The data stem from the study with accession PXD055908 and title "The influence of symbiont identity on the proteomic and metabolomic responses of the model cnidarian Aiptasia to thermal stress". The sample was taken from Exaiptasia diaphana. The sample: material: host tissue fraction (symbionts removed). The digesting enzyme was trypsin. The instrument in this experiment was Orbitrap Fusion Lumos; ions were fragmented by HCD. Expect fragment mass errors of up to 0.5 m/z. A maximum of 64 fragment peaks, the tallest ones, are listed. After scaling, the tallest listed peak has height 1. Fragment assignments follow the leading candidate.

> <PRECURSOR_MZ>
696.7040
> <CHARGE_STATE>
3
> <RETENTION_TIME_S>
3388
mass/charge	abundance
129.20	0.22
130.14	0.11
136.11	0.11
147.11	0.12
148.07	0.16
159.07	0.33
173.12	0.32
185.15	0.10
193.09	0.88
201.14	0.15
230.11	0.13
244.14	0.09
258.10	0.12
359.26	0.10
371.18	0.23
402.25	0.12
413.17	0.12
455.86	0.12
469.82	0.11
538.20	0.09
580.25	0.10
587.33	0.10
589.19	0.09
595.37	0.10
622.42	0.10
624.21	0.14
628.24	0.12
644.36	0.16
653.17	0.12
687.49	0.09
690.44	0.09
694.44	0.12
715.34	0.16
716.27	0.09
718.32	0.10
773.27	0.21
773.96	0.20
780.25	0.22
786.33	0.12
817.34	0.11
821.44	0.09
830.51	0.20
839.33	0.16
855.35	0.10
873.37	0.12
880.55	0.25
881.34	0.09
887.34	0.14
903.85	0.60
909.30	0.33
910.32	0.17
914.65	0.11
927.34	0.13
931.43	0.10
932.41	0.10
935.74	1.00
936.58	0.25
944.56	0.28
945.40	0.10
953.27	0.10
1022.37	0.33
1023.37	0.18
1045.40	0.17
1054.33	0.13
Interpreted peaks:
a2	173.12
b2	201.14
y4	402.25
b4-NH3	413.17
y11++ or y17+++	587.33
y6	644.36
b13++	687.49
y13++	694.44
y7	715.34
y7 isotope	716.27
y15++	773.27
y8	786.33
y9	873.37
y17++	880.55
y18-H2O++	935.74
y18++	944.56
y10	1045.40
Proposed sequence: TVQTISAVDKD(cam)SAAELGGLR
How sure: fair, 70%